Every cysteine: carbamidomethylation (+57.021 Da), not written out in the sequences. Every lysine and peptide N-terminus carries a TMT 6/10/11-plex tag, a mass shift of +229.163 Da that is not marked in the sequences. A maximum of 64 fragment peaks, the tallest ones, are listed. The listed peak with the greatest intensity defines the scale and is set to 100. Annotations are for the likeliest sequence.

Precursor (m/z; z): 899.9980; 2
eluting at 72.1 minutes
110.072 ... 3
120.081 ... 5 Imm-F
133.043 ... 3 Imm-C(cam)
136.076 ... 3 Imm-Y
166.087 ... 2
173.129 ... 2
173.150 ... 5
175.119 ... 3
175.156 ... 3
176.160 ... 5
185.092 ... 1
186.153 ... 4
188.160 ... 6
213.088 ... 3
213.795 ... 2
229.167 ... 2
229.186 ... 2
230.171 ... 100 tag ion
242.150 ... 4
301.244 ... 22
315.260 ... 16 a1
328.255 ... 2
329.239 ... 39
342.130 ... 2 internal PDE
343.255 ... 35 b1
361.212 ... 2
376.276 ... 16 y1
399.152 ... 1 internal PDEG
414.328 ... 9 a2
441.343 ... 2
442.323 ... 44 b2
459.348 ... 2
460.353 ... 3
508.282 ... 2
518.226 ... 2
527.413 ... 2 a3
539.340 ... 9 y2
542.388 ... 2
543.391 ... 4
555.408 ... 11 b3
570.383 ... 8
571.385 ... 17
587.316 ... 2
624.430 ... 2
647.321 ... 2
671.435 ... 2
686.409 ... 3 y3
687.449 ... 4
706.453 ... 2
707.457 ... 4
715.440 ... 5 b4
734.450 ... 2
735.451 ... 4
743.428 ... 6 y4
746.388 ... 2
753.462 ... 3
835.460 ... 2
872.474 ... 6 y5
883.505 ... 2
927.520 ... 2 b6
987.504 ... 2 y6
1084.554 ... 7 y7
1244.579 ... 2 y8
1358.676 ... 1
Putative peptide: LVICPDEGFYK
ID confidence: high, 99%
Molecular formula: C78[13C]8H133N15[15N]2O22S | Theoretical neutral mass: 1797.9741 Da | Error: +4.1 ppm | Share of listed intensity explained: 61% | Source protein: NEDD8-conjugating enzyme Ubc12 (Ube2m, P61082) | Location: 62-72 | Organism: Mus musculus | Stretches of unproven order: none

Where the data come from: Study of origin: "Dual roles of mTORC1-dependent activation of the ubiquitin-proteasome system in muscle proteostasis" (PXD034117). organism=Mus musculus. Sample details: material: skeletal muscle. The proteins were cleaved with trypsin. Instrument used: Q Exactive HF.